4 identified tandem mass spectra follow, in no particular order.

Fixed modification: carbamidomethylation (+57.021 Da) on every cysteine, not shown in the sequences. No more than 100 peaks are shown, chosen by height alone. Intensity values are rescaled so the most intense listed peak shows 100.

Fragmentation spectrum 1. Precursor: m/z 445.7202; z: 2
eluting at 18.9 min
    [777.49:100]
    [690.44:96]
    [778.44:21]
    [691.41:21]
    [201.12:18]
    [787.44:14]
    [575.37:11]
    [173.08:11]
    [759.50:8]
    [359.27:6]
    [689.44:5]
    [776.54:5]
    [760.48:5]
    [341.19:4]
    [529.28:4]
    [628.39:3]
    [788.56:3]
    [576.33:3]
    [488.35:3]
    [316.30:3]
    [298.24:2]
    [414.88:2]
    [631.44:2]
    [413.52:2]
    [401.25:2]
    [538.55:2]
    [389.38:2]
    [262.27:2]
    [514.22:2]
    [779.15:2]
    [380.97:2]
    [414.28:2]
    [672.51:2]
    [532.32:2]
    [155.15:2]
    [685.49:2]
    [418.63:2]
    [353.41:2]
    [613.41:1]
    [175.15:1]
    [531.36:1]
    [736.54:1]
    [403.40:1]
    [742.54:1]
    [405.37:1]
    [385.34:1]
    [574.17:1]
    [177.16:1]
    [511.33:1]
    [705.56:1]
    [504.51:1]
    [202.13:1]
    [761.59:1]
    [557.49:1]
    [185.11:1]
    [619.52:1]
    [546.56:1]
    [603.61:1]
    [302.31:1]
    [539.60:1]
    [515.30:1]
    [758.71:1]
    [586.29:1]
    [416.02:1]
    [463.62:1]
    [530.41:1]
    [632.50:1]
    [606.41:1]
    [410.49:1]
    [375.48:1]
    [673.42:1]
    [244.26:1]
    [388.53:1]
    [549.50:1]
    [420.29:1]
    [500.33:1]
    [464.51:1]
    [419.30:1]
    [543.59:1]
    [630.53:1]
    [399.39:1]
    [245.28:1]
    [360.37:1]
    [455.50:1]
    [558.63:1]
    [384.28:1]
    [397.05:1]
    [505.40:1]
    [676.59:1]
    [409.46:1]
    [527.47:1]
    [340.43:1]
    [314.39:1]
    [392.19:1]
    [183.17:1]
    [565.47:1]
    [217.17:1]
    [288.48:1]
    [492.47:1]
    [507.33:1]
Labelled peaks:
mz,ion
777.49,y7+
690.44,y6+
778.44,y7+ iso1
691.41,y6+ iso1
201.12,b2+
173.08,a2+
759.50,y7-H2O+
359.27,y3+
341.19,y3-H2O+
488.35,y4+
360.37,y3+ iso1
ID: ISSDESPR
Probability correct: 0.95
Intensity explained: 67%
Backbone bonds with an ion: 4 of 7
Observed mass: 889.426 Da
Order taken from the database: S3-D4, S6-R8

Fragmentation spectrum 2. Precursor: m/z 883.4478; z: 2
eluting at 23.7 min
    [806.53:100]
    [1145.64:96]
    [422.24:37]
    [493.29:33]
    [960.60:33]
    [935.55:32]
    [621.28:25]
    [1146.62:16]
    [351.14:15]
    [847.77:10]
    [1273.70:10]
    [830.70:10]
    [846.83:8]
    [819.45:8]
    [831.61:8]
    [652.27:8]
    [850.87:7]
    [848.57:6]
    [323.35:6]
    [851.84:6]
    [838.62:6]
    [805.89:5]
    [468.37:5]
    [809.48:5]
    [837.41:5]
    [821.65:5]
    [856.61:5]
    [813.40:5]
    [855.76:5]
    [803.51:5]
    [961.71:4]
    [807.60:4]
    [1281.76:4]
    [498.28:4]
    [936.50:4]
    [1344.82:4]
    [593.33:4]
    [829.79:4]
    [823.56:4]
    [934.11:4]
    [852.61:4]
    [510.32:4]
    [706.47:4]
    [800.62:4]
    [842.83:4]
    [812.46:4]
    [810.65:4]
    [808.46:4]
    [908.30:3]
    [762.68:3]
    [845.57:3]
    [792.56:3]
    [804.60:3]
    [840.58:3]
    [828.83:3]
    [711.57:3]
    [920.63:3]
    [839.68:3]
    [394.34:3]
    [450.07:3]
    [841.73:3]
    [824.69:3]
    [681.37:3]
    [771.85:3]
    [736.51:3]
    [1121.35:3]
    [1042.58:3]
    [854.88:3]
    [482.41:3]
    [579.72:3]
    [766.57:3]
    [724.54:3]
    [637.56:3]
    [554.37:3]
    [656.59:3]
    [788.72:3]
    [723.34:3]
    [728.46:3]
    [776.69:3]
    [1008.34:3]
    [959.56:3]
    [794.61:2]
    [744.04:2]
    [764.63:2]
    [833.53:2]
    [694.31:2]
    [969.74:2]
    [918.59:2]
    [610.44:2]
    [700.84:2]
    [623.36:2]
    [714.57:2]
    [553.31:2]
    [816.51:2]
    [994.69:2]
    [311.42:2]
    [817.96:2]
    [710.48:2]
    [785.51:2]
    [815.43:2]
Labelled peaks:
mz,ion
806.53,y8+
1145.64,y11+
422.24,b5+
493.29,b6+
960.60,b10+
935.55,y9+
621.28,b7+
1146.62,y11+ iso1
351.14,b4+
1273.70,y12+
652.27,y6+
813.40,b9-H2O+
961.71,b10+ iso1
807.60,y8+ iso1
498.28,y4+
936.50,y9+ iso1
1344.82,y13+
593.33,a7+
394.34,a5+
ID: (-17.03)-QPAAAAQPLEPGPGPPER
Probability correct: 0.99
Intensity explained: 59%
Backbone bonds with an ion: 8 of 17
Observed mass: 1764.881 Da
Order taken from the database: Q1-A4, P8-L9, P11-G12, P13-G14, P15-R18

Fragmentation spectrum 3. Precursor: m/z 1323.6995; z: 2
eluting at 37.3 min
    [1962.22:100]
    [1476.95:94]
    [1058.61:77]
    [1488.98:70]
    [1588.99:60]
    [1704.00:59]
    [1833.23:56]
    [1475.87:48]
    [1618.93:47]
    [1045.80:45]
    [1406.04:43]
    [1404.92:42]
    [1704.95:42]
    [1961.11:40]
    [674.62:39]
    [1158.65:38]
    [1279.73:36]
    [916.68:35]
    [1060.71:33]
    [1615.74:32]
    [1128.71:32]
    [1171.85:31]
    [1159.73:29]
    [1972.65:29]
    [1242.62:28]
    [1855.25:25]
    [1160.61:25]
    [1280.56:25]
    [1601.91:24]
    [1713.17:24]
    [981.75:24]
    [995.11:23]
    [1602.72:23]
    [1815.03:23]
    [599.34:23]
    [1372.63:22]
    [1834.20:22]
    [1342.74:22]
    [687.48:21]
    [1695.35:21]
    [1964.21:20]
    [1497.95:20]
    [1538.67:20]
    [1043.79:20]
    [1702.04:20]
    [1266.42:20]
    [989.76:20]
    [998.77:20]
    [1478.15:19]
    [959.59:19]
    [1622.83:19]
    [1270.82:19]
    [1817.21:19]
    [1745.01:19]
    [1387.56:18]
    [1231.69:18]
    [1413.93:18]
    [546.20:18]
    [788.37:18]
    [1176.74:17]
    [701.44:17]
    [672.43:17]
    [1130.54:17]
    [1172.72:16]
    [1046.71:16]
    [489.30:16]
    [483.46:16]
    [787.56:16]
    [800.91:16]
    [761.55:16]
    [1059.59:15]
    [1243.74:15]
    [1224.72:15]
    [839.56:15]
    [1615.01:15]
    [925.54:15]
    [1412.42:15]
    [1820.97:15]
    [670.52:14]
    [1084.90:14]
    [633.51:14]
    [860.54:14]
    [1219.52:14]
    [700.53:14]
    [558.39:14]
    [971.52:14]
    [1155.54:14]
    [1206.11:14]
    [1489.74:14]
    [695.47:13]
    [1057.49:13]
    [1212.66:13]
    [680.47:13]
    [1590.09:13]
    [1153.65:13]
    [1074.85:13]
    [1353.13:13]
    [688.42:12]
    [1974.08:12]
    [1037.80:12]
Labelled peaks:
mz,ion
1058.61,b9+
1488.98,b13+
1588.99,y14+
1704.00,y15+
1833.23,y16+
1475.87,y13+
1045.80,y9+
1406.04,y12+ iso1
1404.92,y12+
1704.95,y15+ iso1
1961.11,y17+
674.62,y6+
1158.65,y10+
916.68,y8+
1171.85,b10+
1159.73,y10+ iso1
1242.62,b11+
1601.91,b14+
1602.72,b14+ iso1
1815.03,y16-H2O+
1834.20,y16+ iso1
1172.72,b10+ iso1
1046.71,y9+ iso1
787.56,y7+
1059.59,b9+ iso1
1243.74,b11+ iso1
1224.72,b11-H2O+
925.54,b8-H2O+
1590.09,y14+ iso1
1153.65,b10-H2O+
ID: SPSDLWKEDLAVFIEELEVVEAK
Probability correct: 0.99
Intensity explained: 41%
Backbone bonds with an ion: 11 of 22
Observed mass: 2645.384 Da
Order taken from the database: S1-W6, V12-F13, E18-K23

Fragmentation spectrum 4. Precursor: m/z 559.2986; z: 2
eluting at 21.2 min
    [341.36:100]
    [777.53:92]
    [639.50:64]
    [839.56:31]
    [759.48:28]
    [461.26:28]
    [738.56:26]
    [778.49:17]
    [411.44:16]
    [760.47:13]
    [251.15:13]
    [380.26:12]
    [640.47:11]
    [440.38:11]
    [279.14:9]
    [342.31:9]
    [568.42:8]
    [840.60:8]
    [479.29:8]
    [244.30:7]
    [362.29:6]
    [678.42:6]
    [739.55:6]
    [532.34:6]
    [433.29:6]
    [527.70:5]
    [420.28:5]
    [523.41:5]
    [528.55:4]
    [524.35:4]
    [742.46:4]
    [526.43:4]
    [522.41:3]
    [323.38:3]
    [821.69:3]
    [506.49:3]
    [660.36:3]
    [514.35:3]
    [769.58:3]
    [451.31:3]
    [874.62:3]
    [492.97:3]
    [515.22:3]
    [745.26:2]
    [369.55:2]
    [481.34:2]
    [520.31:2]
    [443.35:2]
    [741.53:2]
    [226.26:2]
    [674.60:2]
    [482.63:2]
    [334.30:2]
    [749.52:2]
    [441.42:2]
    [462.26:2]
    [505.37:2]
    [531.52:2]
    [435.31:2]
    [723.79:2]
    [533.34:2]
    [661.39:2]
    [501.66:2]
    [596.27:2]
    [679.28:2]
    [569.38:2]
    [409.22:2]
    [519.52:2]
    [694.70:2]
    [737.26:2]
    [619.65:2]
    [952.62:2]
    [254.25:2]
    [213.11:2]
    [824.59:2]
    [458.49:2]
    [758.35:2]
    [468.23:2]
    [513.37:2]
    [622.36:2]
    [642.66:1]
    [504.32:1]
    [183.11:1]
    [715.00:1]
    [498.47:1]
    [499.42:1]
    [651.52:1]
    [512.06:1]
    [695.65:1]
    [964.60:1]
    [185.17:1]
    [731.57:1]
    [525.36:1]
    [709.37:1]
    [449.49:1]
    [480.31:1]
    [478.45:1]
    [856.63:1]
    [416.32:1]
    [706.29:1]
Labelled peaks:
mz,ion
341.36,y3+
777.53,b7+
639.50,y6+
839.56,y8+
759.48,b7-H2O+
461.26,b4-H2O+
738.56,y7+
778.49,b7+ iso1
411.44,y8-H2O++
251.15,a2+
380.26,b3+
640.47,y6+ iso1
440.38,y4+
279.14,b2+
568.42,y5+
840.60,y8+ iso1
479.29,b4+
244.30,y2+
362.29,b3-H2O+
678.42,b6+
739.55,y7+ iso1
532.34,b5-H2O+
522.41,a5+
323.38,y3-H2O+
821.69,y8-H2O+
660.36,b6-H2O+
451.31,a4+
874.62,b8+
226.26,y2-H2O+
749.52,a7+
441.42,y4+ iso1
533.34,b5-H2O+ iso1
679.28,b6+ iso1
569.38,y5+ iso1
480.31,b4+ iso1
ID: DYTVAQVPPK
Probability correct: 0.99
Intensity explained: 78%
Backbone bonds with an ion: 7 of 9
Observed mass: 1116.583 Da
Order taken from the database: D1-Y2, P9-K10

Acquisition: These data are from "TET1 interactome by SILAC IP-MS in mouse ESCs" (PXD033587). The sample was obtained from Mus musculus. The study asks whether TET1 has catalytic activity-independent functions at bivalent genes in mouse embryonic stem cells by mapping its protein interactome. FLAG-tagged TET1 immunoprecipitates were compared with empty-vector immunoprecipitates by SILAC, in two label-swapped biological replicates. Conditions of this sample: material: embryonic stem cells; silac mix: empty vector IP (light) vs Tet1 FLAG IP (heavy). For digestion, trypsin was used. Spectra were acquired by CID fragmentation; the instrument was LTQ Orbitrap Velos. Low-resolution MS/MS; allow 0.5 m/z on fragment masses.